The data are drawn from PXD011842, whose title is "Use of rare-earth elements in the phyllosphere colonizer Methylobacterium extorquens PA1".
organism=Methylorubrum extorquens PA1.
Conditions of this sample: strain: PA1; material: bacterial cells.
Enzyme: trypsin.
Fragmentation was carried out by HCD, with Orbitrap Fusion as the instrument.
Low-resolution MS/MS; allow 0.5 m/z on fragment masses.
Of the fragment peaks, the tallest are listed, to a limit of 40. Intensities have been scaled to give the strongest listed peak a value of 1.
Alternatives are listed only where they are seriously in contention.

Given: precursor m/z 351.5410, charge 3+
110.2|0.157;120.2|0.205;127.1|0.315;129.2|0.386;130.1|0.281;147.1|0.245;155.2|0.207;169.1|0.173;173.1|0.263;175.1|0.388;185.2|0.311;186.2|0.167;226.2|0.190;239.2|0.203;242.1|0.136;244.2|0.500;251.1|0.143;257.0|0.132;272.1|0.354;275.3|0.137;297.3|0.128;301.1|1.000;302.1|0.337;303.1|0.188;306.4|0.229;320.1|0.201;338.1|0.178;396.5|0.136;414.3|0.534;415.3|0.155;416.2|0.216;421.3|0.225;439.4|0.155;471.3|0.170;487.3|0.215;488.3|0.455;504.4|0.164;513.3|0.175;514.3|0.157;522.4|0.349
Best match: SIHTTVIGPK (99%)
PTMs: none
Elemental formula: C47H81N13O14
Calculated monoisotopic mass: 1051.6026 Da
Cleavages seen: 6 of 9
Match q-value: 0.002
Precursor neutral mass: 1051.601 Da
Order taken from the database: S1-H3
Assigned peaks:
110.2|0.157 [immonium H];120.2|0.205 [unknown];127.1|0.315 [unknown];129.2|0.386 [y1-18];130.1|0.281 [unknown];147.1|0.245 [y1];155.2|0.207 [unknown];169.1|0.173 [unknown];173.1|0.263 [a2];175.1|0.388 [unknown];185.2|0.311 [unknown];186.2|0.167 [unknown];226.2|0.190 [y2-18];239.2|0.203 [unknown];242.1|0.136 [unknown];244.2|0.500 [y2];251.1|0.143 [unknown];257.0|0.132 [unknown];272.1|0.354 [unknown];275.3|0.137 [unknown];297.3|0.128 [unknown];301.1|1.000 [y3];302.1|0.337 [unknown];303.1|0.188 [unknown];306.4|0.229 [unknown];320.1|0.201 [b6^2+ or b3-18];338.1|0.178 [b3];396.5|0.136 [unknown];414.3|0.534 [y4];415.3|0.155 [y4 13C];416.2|0.216 [unknown];421.3|0.225 [b4-18];439.4|0.155 [unknown];471.3|0.170 [unknown];487.3|0.215 [unknown];488.3|0.455 [unknown];504.4|0.164 [unknown];513.3|0.175 [y5];514.3|0.157 [unknown];522.4|0.349 [unknown]